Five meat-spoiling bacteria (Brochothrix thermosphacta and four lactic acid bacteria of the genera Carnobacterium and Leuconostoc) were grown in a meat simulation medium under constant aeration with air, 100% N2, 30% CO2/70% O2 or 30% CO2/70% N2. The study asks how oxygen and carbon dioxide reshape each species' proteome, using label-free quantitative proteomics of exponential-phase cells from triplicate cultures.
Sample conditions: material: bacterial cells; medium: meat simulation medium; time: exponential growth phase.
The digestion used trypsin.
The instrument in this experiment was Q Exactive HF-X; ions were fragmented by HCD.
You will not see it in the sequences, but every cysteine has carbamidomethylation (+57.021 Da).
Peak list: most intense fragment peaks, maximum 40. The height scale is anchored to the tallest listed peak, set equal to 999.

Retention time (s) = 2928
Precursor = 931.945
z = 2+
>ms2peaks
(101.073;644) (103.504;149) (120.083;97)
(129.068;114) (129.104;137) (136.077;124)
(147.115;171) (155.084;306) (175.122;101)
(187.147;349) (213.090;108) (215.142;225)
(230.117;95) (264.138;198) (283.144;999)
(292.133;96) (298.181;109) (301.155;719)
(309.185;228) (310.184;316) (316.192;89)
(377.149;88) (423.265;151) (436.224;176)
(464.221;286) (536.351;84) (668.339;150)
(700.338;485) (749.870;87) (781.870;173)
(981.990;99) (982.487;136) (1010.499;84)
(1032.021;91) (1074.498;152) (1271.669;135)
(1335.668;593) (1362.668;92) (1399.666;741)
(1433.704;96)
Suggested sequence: ATQYPDIEM[Oxidation]M[Oxidation]DILYK
ID confidence: strong, 90%
Calculated monoisotopic mass: 1861.8478 Da; Explained intensity: 76%; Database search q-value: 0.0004; Measured neutral mass: 1861.875 Da
Assigned peaks: 101.073 [Imm-Q], 129.104 [y1-H2O], 136.077 [Imm-Y], 147.115 [y1], 155.084 [b2-H2O], 213.090 [PD internal], 230.117 [TQ internal], 264.138 [QY-CO internal], 283.144 [b3-H2O], 292.133 [QY internal], 301.155 [b3], 310.184 [y2], 423.265 [y3], 436.224 [a4], 464.221 [b4], 536.351 [y4], 668.339 [y11-CH4SO 2+], 700.338 [y11 2+], 749.870 [y12-CH4SO 2+], 781.870 [y12 2+], 1010.499 [y8-CH4SO], 1074.498 [y8], 1335.668 [y11-CH4SO], 1399.666 [y11]